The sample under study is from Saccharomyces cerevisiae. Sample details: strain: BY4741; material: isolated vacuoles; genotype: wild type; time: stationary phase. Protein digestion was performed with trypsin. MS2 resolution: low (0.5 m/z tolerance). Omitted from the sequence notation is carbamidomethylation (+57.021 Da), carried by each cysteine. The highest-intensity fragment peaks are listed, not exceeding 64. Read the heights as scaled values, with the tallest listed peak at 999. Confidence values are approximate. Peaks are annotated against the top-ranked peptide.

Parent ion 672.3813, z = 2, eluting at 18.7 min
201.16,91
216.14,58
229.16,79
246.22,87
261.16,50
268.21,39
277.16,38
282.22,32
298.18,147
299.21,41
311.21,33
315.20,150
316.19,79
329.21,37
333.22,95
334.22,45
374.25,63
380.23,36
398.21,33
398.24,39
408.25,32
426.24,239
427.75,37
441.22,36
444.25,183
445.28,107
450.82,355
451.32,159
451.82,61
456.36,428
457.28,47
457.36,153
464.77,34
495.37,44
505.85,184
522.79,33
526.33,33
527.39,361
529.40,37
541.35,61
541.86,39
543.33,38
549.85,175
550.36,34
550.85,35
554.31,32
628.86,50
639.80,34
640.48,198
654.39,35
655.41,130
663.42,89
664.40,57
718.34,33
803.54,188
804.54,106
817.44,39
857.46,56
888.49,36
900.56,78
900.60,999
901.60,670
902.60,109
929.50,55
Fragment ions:
y2 +VK	246.22
y4 +PI	456.36
y5 +A	527.39
y6 +I	640.48
y7 +Y	803.54
y8 +P	900.60
y8++	450.82
b3 +DLS	316.19
b4 +Q	444.25
b5 +P	541.35
b7 +YI	817.44
b8 +A	888.49
b3-H2O	298.18
b4-H2O	426.24
a2	201.16
precursor-H2O++	663.42
y4 isotope	457.28
y7 isotope	804.54
y8 isotope	901.60
What it could be:
1. DLSQPYIAPIVK, 99%
Molecular formula: C63H102N14O18; Intensity explained: 61%; Cleavages seen: 7 of 11; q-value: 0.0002; Precursor neutral mass: 1342.748 Da; Peptide ends: one end was not made by the enzyme